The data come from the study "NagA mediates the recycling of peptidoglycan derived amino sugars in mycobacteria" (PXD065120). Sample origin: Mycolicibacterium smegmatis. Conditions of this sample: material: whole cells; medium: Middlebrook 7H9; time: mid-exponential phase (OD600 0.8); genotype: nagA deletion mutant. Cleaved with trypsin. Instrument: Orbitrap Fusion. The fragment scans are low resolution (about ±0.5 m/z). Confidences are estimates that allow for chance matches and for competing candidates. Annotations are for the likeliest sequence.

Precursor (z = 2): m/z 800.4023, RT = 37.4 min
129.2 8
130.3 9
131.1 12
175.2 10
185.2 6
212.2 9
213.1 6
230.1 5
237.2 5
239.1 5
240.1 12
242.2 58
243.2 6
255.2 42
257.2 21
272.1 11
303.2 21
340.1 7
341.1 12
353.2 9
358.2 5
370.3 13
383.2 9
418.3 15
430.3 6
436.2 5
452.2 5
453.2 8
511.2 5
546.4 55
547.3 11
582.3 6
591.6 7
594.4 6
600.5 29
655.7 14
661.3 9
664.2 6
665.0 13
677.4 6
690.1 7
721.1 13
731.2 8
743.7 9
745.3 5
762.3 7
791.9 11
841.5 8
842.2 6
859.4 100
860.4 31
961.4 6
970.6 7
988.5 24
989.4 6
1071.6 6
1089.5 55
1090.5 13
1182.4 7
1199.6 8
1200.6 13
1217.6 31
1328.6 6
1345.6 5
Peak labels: [(129.2, "y1-18"), (237.2, "b2-18"), (255.2, "b2"), (303.2, "y2"), (383.2, "b3"), (418.3, "y3"), (430.3, "y8^2"), (511.2, "b4"), (546.4, "y5"), (547.3, "y5 isotope"), (594.4, "b5-18"), (600.5, "y11-18^2"), (661.3, "y6"), (721.1, "y13-18^2"), (745.3, "y7-17"), (762.3, "y7"), (841.5, "y8-18"), (859.4, "y8"), (860.4, "y8 isotope"), (970.6, "y9-18"), (988.5, "y9"), (989.4, "y9 isotope"), (1071.6, "y10-18"), (1089.5, "y10"), (1090.5, "y10 isotope"), (1182.4, "b11"), (1199.6, "y11-18"), (1200.6, "y11-17"), (1217.6, "y11"), (1328.6, "y12-17"), (1345.6, "y12")]
Top candidate: [Acetyl]-VLQQTEPTDGADRK [confident, 99%]
Modifications: acetylation on the N-terminus | Theoretical neutral mass: 1598.7900 Da | Error: +0.0 ppm | Share of listed intensity explained: 63% | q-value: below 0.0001 | Species: Mycolicibacterium smegmatis | Measured neutral mass: 1598.790 Da | Residues whose order the peaks leave open: V1-L2, G10-A11, R13-K14